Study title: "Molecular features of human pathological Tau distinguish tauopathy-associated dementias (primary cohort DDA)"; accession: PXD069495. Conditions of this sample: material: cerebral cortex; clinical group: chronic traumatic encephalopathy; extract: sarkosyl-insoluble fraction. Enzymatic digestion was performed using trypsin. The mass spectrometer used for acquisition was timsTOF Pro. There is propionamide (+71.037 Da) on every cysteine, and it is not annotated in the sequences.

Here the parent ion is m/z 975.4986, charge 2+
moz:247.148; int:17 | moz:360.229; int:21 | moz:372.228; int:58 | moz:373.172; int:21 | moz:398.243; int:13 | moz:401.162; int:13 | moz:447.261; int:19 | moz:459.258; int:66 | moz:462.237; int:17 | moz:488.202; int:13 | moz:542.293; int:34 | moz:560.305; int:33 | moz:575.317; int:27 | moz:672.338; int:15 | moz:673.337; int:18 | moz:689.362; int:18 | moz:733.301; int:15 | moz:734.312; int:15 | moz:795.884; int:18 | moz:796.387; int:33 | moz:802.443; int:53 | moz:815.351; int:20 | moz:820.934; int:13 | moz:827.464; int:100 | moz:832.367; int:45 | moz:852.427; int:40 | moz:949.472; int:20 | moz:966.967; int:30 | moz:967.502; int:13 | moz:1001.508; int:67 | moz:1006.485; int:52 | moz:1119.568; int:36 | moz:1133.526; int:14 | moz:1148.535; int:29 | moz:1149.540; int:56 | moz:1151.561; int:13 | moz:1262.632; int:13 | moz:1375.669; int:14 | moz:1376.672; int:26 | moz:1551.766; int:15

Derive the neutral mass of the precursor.
Neutral mass: 1948.983 Da; formula: (m/z − 1.00728) × 2.

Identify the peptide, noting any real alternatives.
FVLSGANIM(ox)CPGLTSPGAK
Certainty: very strong
Next best: none in contention

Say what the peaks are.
{"y4+": 372.228, "y5+ +S": 459.258, "y6+ +T": 560.305, "y9+ +PGL": 827.464, "y10+ +C": 1001.508, "y11+ +M(ox)": 1148.535, "y13+ +NI": 1375.669, "y16++ +SGA": 795.884, "y17++ +L": 852.427, "b2+ +FV": 247.148, "b3+ +L": 360.229, "b4+ +S": 447.261, "b6+ +GA": 575.317, "b7+ +N": 689.362, "b8+ +I": 802.443, "b9+ +M(ox)": 949.472, "y6-H2O+": 542.293, "b7-NH3+": 672.338, "y16++ iso1": 796.387}